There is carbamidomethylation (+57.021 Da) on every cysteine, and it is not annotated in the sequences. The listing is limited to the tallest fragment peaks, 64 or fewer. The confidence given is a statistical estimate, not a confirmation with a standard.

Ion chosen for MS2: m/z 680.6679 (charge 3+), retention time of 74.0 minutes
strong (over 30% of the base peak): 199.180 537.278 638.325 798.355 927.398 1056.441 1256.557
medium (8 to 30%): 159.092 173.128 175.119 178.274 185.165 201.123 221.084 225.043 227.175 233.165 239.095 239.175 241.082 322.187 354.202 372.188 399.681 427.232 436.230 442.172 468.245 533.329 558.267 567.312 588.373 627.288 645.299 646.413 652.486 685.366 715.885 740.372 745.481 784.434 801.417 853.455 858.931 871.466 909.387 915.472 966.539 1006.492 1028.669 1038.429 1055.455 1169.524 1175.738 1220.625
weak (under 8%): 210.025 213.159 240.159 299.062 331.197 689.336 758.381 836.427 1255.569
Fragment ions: {"y1": 175.119, "y2": 322.187, "y3": 436.230, "y4": 537.278, "y5": 638.325, "y6": 798.355, "y6 2+": 399.681, "y7": 927.398, "y8": 1056.441, "y9": 1169.524, "y10": 1256.557, "b2": 227.175, "b6": 685.366, "b7": 784.434, "b8": 871.466, "y7-H2O": 909.387, "y8-H2O": 1038.429, "b8-H2O": 853.455, "b9-H2O": 966.539, "a2": 199.180, "int(SI-CO)": 173.128, "int(SI)": 201.123, "int(GTNV)": 372.188, "imm W": 159.092}
Rank 1: IIWGTNVSIQ(deam)ECTTNFR (99%)
Modifications: deamidation on Q10; Calculated mass: 2038.9782 Da; Protein: DNA replication licensing factor MCM4 (MCM4, P30665); Order not fixed by the main ion series: W3-N6

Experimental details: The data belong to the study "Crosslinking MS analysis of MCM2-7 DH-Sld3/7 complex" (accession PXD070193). Sample: Saccharomyces cerevisiae. The sample: run type: fraction series; material: purified MCM2-7 double hexamer-Sld3/Sld7 protein complex; treatment: BS3 crosslinking; dose: 5 mM BS3; extract: tryptic peptides, size exclusion enriched crosslinked peptides; fraction: SEC fraction 9. Protease for the digest: trypsin. Instrument = Orbitrap Fusion Lumos.